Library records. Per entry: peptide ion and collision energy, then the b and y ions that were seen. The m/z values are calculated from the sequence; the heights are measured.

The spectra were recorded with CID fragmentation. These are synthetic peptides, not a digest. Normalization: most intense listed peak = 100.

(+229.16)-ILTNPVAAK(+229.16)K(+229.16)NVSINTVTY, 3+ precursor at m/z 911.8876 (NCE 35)
343.254 22.2 "b1"
456.338 27.8 "b2"
557.386 16.7 "b3"
671.429 77.8 "b4"
684.390 38.9 "y10^2"
710.372 5.6 "y6"
768.482 11.1 "b5"
797.404 27.8 "y7"
863.019 50.0 "y11^2"
867.550 22.2 "b6"
898.538 5.6 "y12^2"
919.595 44.4 "b11^2"
934.056 16.7 "y13^2"
938.587 11.1 "b7"
969.129 100.0 "b12^2"
983.591 11.1 "y14^2"
1009.624 5.6 "b8"
1012.645 38.9 "b13^2"
1032.117 50.0 "y15^2"
1069.187 50.0 "b14^2"
1089.138 22.2 "y16^2"
1126.209 44.4 "b15^2"
1139.662 38.9 "y17^2"
1176.733 16.7 "b16^2"
1196.204 27.8 "y18^2"
1226.267 27.8 "b17^2"
1367.773 5.6 "y10"

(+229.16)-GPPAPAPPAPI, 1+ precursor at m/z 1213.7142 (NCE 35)
384.244 1.0 "b2"
494.297 31.0 "y5"
552.334 35.0 "b4"
649.387 4.0 "b5"
662.387 9.0 "y7"
720.424 91.0 "b6"
733.424 3.0 "y8"
817.477 3.0 "b7"
830.477 4.0 "y9"
927.530 100.0 "y10"
985.567 70.0 "b9"
1082.620 1.0 "b10"

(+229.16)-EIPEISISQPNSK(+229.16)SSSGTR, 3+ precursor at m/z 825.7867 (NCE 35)
359.213 25.0 "b1"
420.220 1.0 "y4"
472.297 28.0 "b2"
507.252 2.0 "y5"
519.791 2.0 "y8^2"
576.812 2.0 "y9^2"
594.284 5.0 "y6"
625.339 25.0 "y10^2"
689.368 3.0 "y11^2"
698.392 24.0 "b4"
732.884 12.0 "y12^2"
789.426 7.0 "y13^2"
811.476 19.0 "b5"
832.942 3.0 "y14^2"
889.484 24.0 "y15^2"
898.508 12.0 "b6"
941.538 4.0 "b13^2"
951.542 2.0 "y7"
954.005 3.0 "y16^2"
985.054 4.0 "b14^2"
1002.532 100.0 "y17^2"
1011.592 4.0 "b7"
1028.570 3.0 "b15^2"
1038.574 3.0 "y8"
1059.074 27.0 "y18^2"
1072.086 1.0 "b16^2"
1098.624 5.0 "b8"
1100.597 1.0 "b17^2"
1151.121 13.0 "b18^2"
1152.617 11.0 "y9"
1226.683 4.0 "b9"
1249.670 28.0 "y10"
1377.728 2.0 "y11"
1464.760 5.0 "y12"
1664.876 2.0 "y14"

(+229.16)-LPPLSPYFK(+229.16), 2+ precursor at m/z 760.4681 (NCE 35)
343.254 49.0 "b1"
376.276 11.0 "y1"
392.234 2.0 "y4^2"
435.750 2.0 "y5^2"
440.307 2.0 "b2"
523.344 6.0 "y2"
540.818 5.0 "y7^2"
589.345 95.0 "y8^2"
650.444 6.0 "b4"
686.407 3.0 "y3"
737.476 12.0 "b5"
783.460 28.0 "y4"
870.492 14.0 "y5"
983.576 5.0 "y6"
997.592 2.0 "b7"
1080.629 8.0 "y7"
1144.660 5.0 "b8"
1177.682 100.0 "y8"

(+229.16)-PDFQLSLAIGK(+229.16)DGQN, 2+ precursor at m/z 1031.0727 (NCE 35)
442.250 21.0 "b2"
589.318 5.0 "b3"
672.888 2.0 "y11^2"
717.377 11.0 "b4"
790.426 3.0 "y5"
814.992 15.0 "b11^2"
830.461 26.0 "b5"
847.447 16.0 "y6"
867.965 2.0 "y14^2"
872.506 100.0 "b12^2"
901.017 8.0 "b13^2"
917.493 12.0 "b6"
960.531 8.0 "y7"
965.046 23.0 "b14^2"
1101.614 19.0 "b8"
1144.652 4.0 "y9"
1214.698 23.0 "b9"
1231.684 8.0 "y10"
1271.720 3.0 "b10"
1344.768 4.0 "y11"
1472.827 2.0 "y12"
1619.895 8.0 "y13"

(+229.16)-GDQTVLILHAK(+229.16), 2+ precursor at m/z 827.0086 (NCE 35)
287.192 4.0 "b1"
376.276 45.0 "y1"
402.219 59.0 "b2"
447.313 69.0 "y2"
530.277 14.0 "b3"
562.374 1.0 "y8^2"
584.372 79.0 "y3"
603.856 14.0 "b9^2"
626.403 3.0 "y9^2"
631.325 31.0 "b4"
639.374 4.0 "b10^2"
683.916 4.0 "y10^2"
697.456 87.0 "y4"
730.393 62.0 "b5"
810.540 47.0 "y5"
843.477 77.0 "b6"
923.624 56.0 "y6"
956.561 100.0 "b7"
1022.692 18.0 "y7"
1069.646 79.0 "b8"
1123.740 15.0 "y8"
1206.704 34.0 "b9"
1251.799 30.0 "y9"
1277.741 22.0 "b10"
1366.826 3.0 "y10"

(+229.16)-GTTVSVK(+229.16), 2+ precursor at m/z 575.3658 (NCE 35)
287.192 18.0 "b1"
331.226 3.0 "y4^2"
376.276 90.0 "y1"
388.239 32.0 "b2"
475.344 33.0 "y2"
489.287 55.0 "b3"
562.376 100.0 "y3"
588.355 50.0 "b4"
661.445 44.0 "y4"
675.387 49.0 "b5"
762.492 44.0 "y5"
774.456 38.0 "b6"
863.540 27.0 "y6"

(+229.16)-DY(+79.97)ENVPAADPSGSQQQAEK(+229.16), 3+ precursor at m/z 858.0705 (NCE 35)
376.276 6.0 "y1"
505.318 6.0 "y2"
524.285 1.0 "y7^2"
552.796 3.0 "y8^2"
576.355 8.0 "y3"
644.838 43.0 "y10^2"
702.352 17.0 "y11^2"
704.414 6.0 "y4"
717.269 2.0 "b3"
737.870 6.0 "y12^2"
773.389 2.0 "y13^2"
821.915 100.0 "y14^2"
831.312 12.0 "b4"
832.473 10.0 "y5"
871.450 3.0 "y15^2"
928.471 1.0 "y16^2"
930.381 63.0 "b5"
960.531 2.0 "y6"
1047.563 2.0 "y7"
1098.471 7.0 "b7"
1104.585 3.0 "y8"
1114.507 1.0 "y18^2"
1169.508 11.0 "b8"
1191.617 2.0 "y9"
1284.535 21.0 "b9"
1288.669 4.0 "y10"
1403.696 3.0 "y11"
1468.620 1.0 "b11"

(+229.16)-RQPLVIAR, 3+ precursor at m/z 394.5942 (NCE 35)
175.119 29.0 "y1"
180.124 5.0 "y3^2"
193.639 26.0 "b1^2"
229.658 9.0 "y4^2"
246.156 13.0 "y2"
257.669 44.0 "b2^2"
286.200 1.0 "y5^2"
306.195 6.0 "b3^2"
334.726 7.0 "y6^2"
359.240 58.0 "y3"
362.737 27.0 "b4^2"
386.271 18.0 "b1"
398.756 15.0 "y7^2"
412.271 64.0 "b5^2"
458.309 100.0 "y4"
468.813 62.0 "b6^2"
504.332 81.0 "b7^2"
514.330 35.0 "b2"
571.393 17.0 "y5"
668.445 49.0 "y6"
724.467 2.0 "b4"
796.504 5.0 "y7"
823.535 7.0 "b5"
936.619 1.0 "b6"